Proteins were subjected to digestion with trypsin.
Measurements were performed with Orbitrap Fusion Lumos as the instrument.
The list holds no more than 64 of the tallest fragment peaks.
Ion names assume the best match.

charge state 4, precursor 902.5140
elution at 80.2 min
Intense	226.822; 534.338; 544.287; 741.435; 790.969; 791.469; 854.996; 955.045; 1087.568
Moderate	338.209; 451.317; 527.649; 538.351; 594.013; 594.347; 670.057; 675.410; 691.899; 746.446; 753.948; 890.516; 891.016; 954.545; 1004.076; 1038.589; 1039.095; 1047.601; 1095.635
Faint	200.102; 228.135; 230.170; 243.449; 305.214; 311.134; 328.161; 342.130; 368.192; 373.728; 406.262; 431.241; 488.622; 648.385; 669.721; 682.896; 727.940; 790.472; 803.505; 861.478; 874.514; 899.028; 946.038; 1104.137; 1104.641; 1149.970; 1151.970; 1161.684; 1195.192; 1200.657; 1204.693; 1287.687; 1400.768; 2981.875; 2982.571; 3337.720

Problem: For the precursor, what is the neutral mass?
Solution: 3606.027 Da; that is (m/z − 1.00728) times 4.

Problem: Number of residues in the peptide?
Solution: 25 residues long.

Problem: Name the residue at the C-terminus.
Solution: Lysine, K.

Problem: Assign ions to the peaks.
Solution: 200.102 is internal QA | 228.135 is internal VQ | 305.214 is intact tag | 328.161 is internal QAQ | 338.209 is y(3)++ | 342.130 is internal PED | 373.728 is y(4)++ | 406.262 is b(1)+ | 431.241 is y(5)++ | 451.317 is y(1)+ | 534.338 is b(4)++ | 538.351 is y(2)+ | 544.287 is y(7)++ | 648.385 is b(6)++ | 675.410 is y(3)+ | 682.896 is b(7)-H2O++ | 691.899 is b(7)++ | 741.435 is b(8)++ | 746.446 is y(4)+ | 790.969 is b(9)++ | 791.469 is b(9)++ 13C | 854.996 is b(10)++ | 861.478 is y(5)+ | 890.516 is b(11)++ | 891.016 is b(11)++ 13C | 946.038 is b(12)-NH3++ | 954.545 is b(12)++ | 955.045 is b(12)++ 13C | 1004.076 is b(13)++ | 1038.589 is b(14)-H2O++ | 1039.095 is b(14)-H2O++ 13C | 1047.601 is b(14)++ | 1087.568 is y(7)+ | 1104.137 is b(15)++ | 1104.641 is b(15)++ 13C | 1195.192 is b(17)-H2O++ | 1200.657 is y(8)+ | 1287.687 is y(9)+ | 1400.768 is y(10)+

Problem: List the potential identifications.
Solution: (+304.21)-TQTK(+304.21)PMSVVQAQVSILSIPEDAHSK(+304.21) (almost certain, 99%)

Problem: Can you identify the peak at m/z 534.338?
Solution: The ion b(4)++ gives the peak at m/z 534.338; it corresponds to the first 4 residues (TQTK), charge 2+.

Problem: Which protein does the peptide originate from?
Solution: PilZ domain-containing protein (Bd0378, Q6MQT2), residues 21 to 45.